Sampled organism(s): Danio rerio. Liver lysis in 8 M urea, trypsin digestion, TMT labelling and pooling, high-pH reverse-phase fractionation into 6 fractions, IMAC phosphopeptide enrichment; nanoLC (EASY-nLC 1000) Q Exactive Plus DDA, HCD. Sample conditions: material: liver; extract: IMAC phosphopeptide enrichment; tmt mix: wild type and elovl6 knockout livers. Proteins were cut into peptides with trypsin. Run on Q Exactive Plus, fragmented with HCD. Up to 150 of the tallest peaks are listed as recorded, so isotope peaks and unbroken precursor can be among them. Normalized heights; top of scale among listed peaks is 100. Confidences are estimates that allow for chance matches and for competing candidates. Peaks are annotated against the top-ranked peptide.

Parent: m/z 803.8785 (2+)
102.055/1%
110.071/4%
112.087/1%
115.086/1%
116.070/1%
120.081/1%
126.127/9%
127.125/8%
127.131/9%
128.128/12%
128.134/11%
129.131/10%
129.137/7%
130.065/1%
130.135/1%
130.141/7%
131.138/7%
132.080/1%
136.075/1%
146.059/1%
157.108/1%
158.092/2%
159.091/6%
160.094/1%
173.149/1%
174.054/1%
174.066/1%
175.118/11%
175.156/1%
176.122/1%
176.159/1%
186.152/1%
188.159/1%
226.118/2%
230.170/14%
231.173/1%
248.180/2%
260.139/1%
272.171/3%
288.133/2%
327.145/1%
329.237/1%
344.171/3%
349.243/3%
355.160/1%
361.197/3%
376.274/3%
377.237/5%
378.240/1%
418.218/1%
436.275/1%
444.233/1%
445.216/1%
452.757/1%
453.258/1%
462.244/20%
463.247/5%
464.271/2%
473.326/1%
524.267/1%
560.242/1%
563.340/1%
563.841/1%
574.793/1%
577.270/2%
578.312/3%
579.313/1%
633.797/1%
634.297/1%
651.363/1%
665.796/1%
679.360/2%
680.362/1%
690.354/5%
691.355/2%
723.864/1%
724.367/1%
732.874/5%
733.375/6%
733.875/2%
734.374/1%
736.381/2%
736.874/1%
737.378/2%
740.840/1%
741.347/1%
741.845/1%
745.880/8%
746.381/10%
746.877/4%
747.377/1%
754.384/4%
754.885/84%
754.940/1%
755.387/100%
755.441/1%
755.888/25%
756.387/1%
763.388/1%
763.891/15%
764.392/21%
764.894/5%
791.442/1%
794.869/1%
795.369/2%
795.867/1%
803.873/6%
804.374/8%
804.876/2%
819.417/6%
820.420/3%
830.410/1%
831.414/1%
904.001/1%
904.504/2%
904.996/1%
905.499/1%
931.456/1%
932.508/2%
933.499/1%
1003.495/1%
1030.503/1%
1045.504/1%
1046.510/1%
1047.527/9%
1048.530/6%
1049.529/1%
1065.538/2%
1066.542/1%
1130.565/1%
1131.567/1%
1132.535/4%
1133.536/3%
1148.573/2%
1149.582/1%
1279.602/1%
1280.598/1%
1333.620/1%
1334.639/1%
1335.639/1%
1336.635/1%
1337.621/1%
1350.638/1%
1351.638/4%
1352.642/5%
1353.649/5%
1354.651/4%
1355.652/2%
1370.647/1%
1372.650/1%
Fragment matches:
112.087	imm(R-NH3)
120.081	imm(F)
126.127	reporter ion
127.125	reporter ion
127.131	reporter ion
128.128	reporter ion
128.134	reporter ion
129.131	reporter ion
129.137	reporter ion
130.135	reporter ion
130.141	reporter ion
131.138	reporter ion
157.108	y_1-H2O
158.092	y_1-NH3
159.091	imm(W)
160.094	imm(W) iso1
175.118	y_1
176.122	y_1 iso1
230.170	tag ion
231.173	tag ion iso1
260.139	int TW-CO
288.133	int TW
344.171	y_2-NH3
349.243	a_1
361.197	y_2
377.237	b_1
378.240	b_1 iso1
436.275	a_2
444.233	y_3-H2O
445.216	y_3-NH3
462.244	y_3
463.247	y_3 iso1
464.271	b_2
560.242	y_4-NH3
577.270	y_4
578.312	b_3
579.313	b_3 iso1
651.363	a_4
679.360	b_4
680.362	b_4 iso1
690.354	y_5
691.355	y_5 iso1
736.381	b_5
754.885	prec-H3PO4 2+
755.387	prec-H3PO4 2+ iso1
755.888	prec-H3PO4 2+ iso2
756.387	prec-H3PO4 2+ iso3
794.869	prec-H2O 2+
795.369	prec-H2O 2+ iso1
795.867	prec-H2O 2+ iso2
803.873	prec 2+
804.374	prec 2+ iso1
804.876	prec 2+ iso2
819.417	b_6-H3PO4
820.420	b_6-H3PO4 iso1
830.410	y_7-H3PO4
831.414	y_7-H3PO4 iso1
931.456	y_8-H3PO4
932.508	b_7-H3PO4
1045.504	y_9-H3PO4
1046.510	y_9-H3PO4 iso1
1047.527	b_8-H3PO4
1048.530	b_8-H3PO4 iso1
1049.529	b_8-H3PO4 iso2
1132.535	y_10-H3PO4
1133.536	y_10-H3PO4 iso1
1148.573	b_9-H3PO4
1149.582	b_9-H3PO4 iso1
Top hit: [TMT6plex]-FSNTGT[Phospho]LDTWR
How sure: 99%
Mods: a TMT 6/10/11-plex tag on the N-terminus and phosphorylation on T6 | Matched intensity: 73% | Backbone bonds with an ion: 10 of 10 | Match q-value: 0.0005